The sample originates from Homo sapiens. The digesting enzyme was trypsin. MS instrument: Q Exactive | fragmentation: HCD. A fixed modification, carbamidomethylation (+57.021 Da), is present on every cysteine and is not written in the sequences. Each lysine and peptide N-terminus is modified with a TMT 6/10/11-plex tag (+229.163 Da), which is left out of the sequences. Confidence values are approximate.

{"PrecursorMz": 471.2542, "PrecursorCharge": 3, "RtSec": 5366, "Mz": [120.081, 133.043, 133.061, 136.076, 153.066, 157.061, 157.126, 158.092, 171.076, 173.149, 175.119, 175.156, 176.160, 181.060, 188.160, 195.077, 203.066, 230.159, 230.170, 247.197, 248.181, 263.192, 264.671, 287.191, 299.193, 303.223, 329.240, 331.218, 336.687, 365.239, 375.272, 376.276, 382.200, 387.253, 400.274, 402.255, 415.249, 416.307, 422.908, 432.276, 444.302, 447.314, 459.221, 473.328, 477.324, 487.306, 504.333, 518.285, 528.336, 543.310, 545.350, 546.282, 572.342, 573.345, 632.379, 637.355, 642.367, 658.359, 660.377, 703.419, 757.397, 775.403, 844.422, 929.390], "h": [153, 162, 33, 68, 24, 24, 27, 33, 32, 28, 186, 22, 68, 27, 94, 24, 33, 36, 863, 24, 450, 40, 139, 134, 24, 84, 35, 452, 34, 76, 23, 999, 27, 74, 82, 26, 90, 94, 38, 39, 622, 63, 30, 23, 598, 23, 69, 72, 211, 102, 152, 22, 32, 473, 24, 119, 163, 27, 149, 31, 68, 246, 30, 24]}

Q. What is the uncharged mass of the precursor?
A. From (m/z − 1.00728) × 3 we get 1410.741 Da.

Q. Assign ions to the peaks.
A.
376.28,y1
230.17,tag ion
444.30,b2
477.32,y2
573.35,b3
331.22,b1
775.40,b5
642.37,b4-H2O
133.04,C(cam) immonium
545.35,a3
660.38,b4
637.36,y3
416.31,a2
303.22,a1
757.40,b5-H2O
230.16,y2-H2O^2+
203.07,internal-SD
632.38,a4

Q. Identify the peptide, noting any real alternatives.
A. TLESDCTK
Probability: 0.99

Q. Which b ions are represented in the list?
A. b1, b2, b3, b4 and b5.